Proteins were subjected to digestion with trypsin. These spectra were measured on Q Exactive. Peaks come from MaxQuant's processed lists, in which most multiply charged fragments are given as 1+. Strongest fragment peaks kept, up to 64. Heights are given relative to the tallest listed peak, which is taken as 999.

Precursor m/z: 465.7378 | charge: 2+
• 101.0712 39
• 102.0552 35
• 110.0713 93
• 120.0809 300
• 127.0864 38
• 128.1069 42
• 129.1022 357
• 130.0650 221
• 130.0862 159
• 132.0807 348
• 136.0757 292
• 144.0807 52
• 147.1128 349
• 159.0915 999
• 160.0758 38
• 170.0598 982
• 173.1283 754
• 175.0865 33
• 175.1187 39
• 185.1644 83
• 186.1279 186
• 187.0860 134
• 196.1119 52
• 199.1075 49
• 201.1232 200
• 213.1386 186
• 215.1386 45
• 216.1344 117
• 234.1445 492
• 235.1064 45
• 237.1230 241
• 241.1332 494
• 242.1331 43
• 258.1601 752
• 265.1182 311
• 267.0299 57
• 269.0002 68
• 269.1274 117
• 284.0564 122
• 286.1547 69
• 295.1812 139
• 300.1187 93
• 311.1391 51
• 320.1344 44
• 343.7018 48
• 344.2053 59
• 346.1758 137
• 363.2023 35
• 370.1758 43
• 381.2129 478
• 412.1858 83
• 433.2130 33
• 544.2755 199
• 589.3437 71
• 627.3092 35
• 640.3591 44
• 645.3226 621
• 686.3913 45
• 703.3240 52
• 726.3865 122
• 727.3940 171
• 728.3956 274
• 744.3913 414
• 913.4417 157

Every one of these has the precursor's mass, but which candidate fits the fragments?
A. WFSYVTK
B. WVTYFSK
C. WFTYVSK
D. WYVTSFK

The answer is B. Compare the matched b and y ions: 2 for A, 7 for B, 3 for C and 3 for D.

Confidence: 99%
What each peak is: 159.0915 (Imm-W), 173.1283 (internal VT-CO), 258.1601 (a2+), 645.3226 (y5+), 234.1445 (y2+), 381.2129 (y3+), 744.3913 (y6+), 129.1022 (y1-H2O+), 147.1128 (y1+), 265.1182 (internal TY), 120.0809 (Imm-F), 136.0757 (Imm-Y), 237.1230 (internal TY-CO), 201.1232 (internal VT), 544.2755 (y4+), 130.0862 (y1-NH3+), 726.3865 (y6-H2O+), 216.1344 (y2-H2O+), 412.1858 (internal TYF), 286.1547 (b2+), 311.1391 (internal YF), 235.1064 (internal FS), 363.2023 (y3-H2O+), 627.3092 (y5-H2O+)